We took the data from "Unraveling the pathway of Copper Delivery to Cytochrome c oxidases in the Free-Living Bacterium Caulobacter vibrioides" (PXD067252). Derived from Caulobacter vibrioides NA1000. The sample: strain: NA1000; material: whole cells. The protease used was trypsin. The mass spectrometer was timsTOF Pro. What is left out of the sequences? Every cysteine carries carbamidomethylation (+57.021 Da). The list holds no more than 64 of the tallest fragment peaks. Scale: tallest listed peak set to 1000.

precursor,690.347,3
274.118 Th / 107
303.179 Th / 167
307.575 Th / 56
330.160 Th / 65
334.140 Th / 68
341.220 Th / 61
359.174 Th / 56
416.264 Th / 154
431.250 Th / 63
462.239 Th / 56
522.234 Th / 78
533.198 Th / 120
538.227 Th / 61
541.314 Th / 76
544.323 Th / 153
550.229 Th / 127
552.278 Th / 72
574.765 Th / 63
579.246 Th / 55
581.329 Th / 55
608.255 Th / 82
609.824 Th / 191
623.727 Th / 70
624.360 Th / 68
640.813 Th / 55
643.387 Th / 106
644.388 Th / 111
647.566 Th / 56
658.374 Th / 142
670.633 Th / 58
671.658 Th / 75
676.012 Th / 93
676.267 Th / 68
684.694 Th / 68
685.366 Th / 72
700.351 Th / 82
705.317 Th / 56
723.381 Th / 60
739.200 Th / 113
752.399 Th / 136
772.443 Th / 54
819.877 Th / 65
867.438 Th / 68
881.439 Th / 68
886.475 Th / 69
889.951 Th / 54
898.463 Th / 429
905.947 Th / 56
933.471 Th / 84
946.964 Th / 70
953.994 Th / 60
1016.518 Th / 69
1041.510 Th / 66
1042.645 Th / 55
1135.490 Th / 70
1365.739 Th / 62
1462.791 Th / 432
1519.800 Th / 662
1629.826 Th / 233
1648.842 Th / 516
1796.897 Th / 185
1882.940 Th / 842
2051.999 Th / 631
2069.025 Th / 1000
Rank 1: WSFEGPFGKFDQVQLQR - almost certain
PTMs: none | Chemical formula: C97H137N25O26 | Explained intensity: 60% | Bond coverage: 13 of 16 | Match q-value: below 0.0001 | Precursor neutral mass: 2068.019 Da | Residues the ladder does not order: K9-F10, D11-Q12, Q16-R17
Peaks accounted for: 274.118 = b2; 303.179 = y2; 334.140 = internal FEG; 341.220 = internal VQL; 359.174 = internal GPFG; 416.264 = y3; 522.234 = a4; 544.323 = y4; 550.229 = b4; 581.329 = y9²⁺; 609.824 = y10²⁺; 643.387 = y5; 705.317 = b12-NH3²⁺; 723.381 = y12-NH3²⁺; 886.475 = y7; 889.951 = y15-NH3²⁺; 898.463 = y15²⁺; 933.471 = y16-NH3²⁺; 1016.518 = y8-NH3; 1365.739 = y11; 1462.791 = y12; 1519.800 = y13; 1648.842 = y14; 1882.940 = y16; 2069.025 = prec